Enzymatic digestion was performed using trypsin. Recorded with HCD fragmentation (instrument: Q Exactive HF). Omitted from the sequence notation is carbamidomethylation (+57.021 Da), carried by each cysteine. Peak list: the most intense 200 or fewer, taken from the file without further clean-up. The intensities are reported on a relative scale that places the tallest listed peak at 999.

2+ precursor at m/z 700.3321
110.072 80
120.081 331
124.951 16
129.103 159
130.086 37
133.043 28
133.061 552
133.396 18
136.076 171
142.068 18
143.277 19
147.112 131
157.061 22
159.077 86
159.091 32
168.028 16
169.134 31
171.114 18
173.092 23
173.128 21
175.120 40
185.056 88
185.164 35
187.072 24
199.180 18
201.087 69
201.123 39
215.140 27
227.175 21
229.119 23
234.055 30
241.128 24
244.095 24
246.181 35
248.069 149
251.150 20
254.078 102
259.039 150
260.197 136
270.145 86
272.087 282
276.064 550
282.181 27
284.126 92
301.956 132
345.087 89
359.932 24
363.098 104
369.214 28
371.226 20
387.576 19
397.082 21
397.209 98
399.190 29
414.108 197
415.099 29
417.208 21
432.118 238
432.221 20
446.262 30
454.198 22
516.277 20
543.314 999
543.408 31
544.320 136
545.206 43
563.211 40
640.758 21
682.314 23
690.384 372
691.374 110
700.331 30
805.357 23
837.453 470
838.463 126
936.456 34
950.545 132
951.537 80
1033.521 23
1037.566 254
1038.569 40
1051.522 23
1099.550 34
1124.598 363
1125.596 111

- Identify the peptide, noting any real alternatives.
  DCSSLFFPGELK (very strong, 99%)

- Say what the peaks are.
  120.081 [imm. F] | 129.103 [y1-H2O] | 130.086 [y1-NH3] | 133.043 [imm. C(cam)] | 147.112 [y1] | 159.077 [int GE-CO] | 173.128 [int SL-CO] | 187.072 [int GE] | 201.123 [int SL] | 248.069 [a2] | 260.197 [y2] | 276.064 [b2] | 284.126 [int PGE] | 345.087 [b3-H2O] | 363.098 [b3] | 371.226 [y3-H2O] | 397.209 [int PGEL] | 432.118 [b4-H2O] | 446.262 [y4] | 543.314 [y5] | 544.320 [y5 iso1] | 545.206 [b5-H2O] | 563.211 [b5] | 690.384 [y6] | 700.331 [parent²⁺] | 837.453 [y7] | 838.463 [y7 iso1] | 950.545 [y8] | 1037.566 [y9] | 1038.569 [y9 iso1] | 1124.598 [y10] | 1125.596 [y10 iso1]

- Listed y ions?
  y1, y2, y4, y5, y6, y7, y8, y9 and y10.

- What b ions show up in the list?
  b2, b3 and b5.